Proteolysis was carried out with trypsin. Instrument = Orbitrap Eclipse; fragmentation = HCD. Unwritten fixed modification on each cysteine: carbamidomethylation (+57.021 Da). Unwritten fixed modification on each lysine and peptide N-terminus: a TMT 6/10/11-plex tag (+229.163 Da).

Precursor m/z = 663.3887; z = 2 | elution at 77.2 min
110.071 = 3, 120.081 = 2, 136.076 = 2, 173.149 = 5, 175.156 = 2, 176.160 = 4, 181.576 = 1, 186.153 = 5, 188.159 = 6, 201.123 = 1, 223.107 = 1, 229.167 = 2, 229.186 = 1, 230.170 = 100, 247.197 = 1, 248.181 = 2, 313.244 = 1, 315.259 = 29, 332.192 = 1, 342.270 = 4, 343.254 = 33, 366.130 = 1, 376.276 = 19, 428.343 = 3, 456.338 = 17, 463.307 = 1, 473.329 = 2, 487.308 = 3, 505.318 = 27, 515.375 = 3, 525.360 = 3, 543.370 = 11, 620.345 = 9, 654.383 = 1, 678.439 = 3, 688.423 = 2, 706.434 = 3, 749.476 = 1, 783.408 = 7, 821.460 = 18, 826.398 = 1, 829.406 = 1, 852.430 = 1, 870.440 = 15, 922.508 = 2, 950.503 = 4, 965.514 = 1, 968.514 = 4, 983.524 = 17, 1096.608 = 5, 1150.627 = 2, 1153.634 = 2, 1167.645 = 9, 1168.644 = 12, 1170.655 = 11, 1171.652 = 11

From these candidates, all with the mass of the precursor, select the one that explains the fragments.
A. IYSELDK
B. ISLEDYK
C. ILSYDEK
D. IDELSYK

The answer is ILSYDEK, option C. How many b and y ions does each candidate match? 4 for A, 6 for B, 12 for C and 4 for D.

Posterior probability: 0.99
Ion assignments: 230.170 = tag ion, 343.254 = b1, 315.259 = a1, 505.318 = y2, 376.276 = y1, 821.460 = b5, 456.338 = b2, 983.524 = y6, 870.440 = y5, 543.370 = b3, 620.345 = y3, 783.408 = y4, 950.503 = b6, 487.308 = y2-H2O, 428.343 = a2, 525.360 = b3-H2O, 706.434 = b4, 515.375 = a3, 678.439 = a4, 136.076 = imm. Y, 688.423 = b4-H2O, 922.508 = a6, 366.130 = SYD internal, 852.430 = y5-H2O, 201.123 = LS internal, 965.514 = y6-H2O, 654.383 = parent-H2O++